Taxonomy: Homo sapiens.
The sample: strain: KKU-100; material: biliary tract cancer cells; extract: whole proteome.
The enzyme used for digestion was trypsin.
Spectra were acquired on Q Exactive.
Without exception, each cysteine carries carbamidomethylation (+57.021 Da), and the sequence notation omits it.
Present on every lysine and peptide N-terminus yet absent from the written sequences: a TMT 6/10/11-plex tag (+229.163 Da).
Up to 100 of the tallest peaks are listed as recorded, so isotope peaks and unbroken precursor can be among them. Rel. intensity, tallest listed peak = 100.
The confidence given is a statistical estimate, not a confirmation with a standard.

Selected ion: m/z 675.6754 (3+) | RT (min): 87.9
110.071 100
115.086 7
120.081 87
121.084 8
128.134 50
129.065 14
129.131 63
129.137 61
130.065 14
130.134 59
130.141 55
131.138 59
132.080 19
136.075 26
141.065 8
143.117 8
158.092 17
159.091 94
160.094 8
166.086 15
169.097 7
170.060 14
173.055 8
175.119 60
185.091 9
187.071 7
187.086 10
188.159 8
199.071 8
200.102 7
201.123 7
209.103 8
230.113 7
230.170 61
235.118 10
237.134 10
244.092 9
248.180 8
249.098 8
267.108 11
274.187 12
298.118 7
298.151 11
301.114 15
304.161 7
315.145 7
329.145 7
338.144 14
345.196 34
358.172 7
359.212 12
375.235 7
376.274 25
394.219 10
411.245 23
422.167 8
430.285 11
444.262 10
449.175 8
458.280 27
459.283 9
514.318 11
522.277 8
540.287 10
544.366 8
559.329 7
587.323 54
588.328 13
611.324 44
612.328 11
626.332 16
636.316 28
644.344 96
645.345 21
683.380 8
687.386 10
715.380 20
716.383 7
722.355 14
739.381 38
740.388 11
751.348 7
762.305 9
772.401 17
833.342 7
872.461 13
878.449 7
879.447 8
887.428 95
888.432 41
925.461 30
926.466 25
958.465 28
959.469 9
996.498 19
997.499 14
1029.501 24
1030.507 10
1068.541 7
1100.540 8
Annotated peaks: 175.119: y1 +R; 274.187: y2 +V; 411.245: y3 +H; 540.287: y4 +E; 611.324: y5 +A; 739.381: y6 +Q; 925.461: y7 +W; 996.498: y8 +A; 345.196: b1 +D; 458.280: b2 +L; 587.323: b3 +E; 644.344: b4 +G; 715.380: b5 +A; 772.401: b6 +G; 887.428: b7 +D; 958.465: b8 +A; 1029.501: b9 +A; 1100.540: b10 +A; 158.092: y1-NH3; 394.219: y3-NH3; 522.277: y4-H2O; 722.355: y6-NH3; 626.332: b4-H2O; 430.285: a2; 559.329: a3; 687.386: a5; 129.065: internal GA; 173.055: internal GD; 187.071: internal EG; 200.102: internal QA; 237.134: internal HV; 244.092: internal AGD; 249.098: internal EH-H2O; 267.108: internal EH; 301.114: internal GAGD; 315.145: internal WQ; 329.145: internal QAE; 338.144: internal AEH; 110.071: H immonium; 159.091: W immonium; 230.170: whole tag; 128.134: tag reporter; 129.131: tag reporter; 129.137: tag reporter; 130.134: tag reporter; 130.141: tag reporter; 131.138: tag reporter; 160.094: W immonium iso1; 459.283: b2 iso1; 588.328: b3 iso1; 612.328: y5 iso1; 645.345: b4 iso1; 716.383: b5 iso1; 740.388: y6 iso1; 888.432: b7 iso1; 926.466: y7 iso1; 959.469: b8 iso1; 997.499: y8 iso1; 1030.507: b9 iso1
Sequences that fit: {"DLEGAGDAAAWQAEHVR": "highly likely"}
Elemental formula: C84[13C]4H134N25[15N]O29
Mass error: +6.4 ppm
Backbone bonds with an ion: 16 of 16
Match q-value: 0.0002
Source protein: Protein adenylyltransferase SelO, mitochondrial (SELENOO, Q9BVL4)
Position in protein: 569-585
Organism: Homo sapiens
Neutral mass: 2024.004 Da